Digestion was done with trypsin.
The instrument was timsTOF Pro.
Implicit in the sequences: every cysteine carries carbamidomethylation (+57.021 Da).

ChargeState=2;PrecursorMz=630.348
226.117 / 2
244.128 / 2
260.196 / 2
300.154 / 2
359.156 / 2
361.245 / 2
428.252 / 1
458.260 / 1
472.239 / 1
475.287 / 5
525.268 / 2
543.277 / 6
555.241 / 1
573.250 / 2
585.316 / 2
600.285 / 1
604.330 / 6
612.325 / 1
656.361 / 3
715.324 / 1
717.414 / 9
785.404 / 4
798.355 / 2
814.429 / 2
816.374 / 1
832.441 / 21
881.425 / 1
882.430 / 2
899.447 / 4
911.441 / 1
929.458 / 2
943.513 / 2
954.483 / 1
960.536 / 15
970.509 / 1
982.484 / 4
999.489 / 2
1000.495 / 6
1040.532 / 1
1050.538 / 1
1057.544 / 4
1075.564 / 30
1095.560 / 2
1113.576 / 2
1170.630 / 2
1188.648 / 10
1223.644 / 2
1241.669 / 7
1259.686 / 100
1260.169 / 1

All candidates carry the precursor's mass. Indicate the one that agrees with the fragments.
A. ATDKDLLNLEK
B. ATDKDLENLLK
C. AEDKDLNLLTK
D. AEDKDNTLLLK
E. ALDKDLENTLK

Option E: ALDKDLENTLK.

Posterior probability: 0.99
Fragment ions:
260.196 y2
361.245 y3
475.287 y4
604.330 y5
717.414 y6
832.441 y7
960.536 y8
1075.564 y9
1188.648 y10
300.154 b3
428.252 b4
543.277 b5
656.361 b6
785.404 b7
899.447 b8
1000.495 b9
1113.576 b10
458.260 y4-NH3
814.429 y7-H2O
943.513 y8-NH3
1057.544 y9-H2O
1170.630 y10-H2O
525.268 b5-H2O
982.484 b9-H2O
1095.560 b10-H2O
1259.686 p
244.128 DK internal
359.156 DKD internal
472.239 LDKD internal